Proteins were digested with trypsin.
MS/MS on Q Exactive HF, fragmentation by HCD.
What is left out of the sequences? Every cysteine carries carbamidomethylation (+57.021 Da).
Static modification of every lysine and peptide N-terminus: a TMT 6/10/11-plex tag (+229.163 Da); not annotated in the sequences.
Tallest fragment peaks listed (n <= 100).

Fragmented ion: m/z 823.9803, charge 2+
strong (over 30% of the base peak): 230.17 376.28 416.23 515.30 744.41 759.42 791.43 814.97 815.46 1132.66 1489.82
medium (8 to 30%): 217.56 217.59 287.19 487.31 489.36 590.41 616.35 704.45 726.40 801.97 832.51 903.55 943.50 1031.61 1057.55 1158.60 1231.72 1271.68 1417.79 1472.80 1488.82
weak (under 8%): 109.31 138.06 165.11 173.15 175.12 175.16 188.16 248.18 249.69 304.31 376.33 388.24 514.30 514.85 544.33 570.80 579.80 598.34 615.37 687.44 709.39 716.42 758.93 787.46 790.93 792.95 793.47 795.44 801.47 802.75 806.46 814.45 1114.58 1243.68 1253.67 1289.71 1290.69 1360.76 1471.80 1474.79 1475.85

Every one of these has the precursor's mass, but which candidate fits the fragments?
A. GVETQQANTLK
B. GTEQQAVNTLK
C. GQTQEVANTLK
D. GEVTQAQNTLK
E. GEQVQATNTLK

Chosen: D (GEVTQAQNTLK). The counts of b and y ions that match are 17 for A, 11 for B, 11 for C, 19 for D and 12 for E.

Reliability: very high
Matched peaks:
mz,ion
815.46,precursor-NH3^2
376.28,y1
230.17,tag ion
416.23,b2
515.30,b3
744.41,b5
814.97,precursor-H2O^2
1132.66,y8
903.55,y6
704.45,y4
616.35,b4
832.51,y5
943.50,b7
590.41,y3
1271.68,b10
1158.60,b9
489.36,y2
1031.61,y7
1057.55,b8
1231.72,y9
287.19,b1
487.31,a3
726.40,b5-H2O
388.24,a2
716.42,a5
1360.76,y10
1253.67,b10-H2O
598.34,b4-H2O
1243.68,a10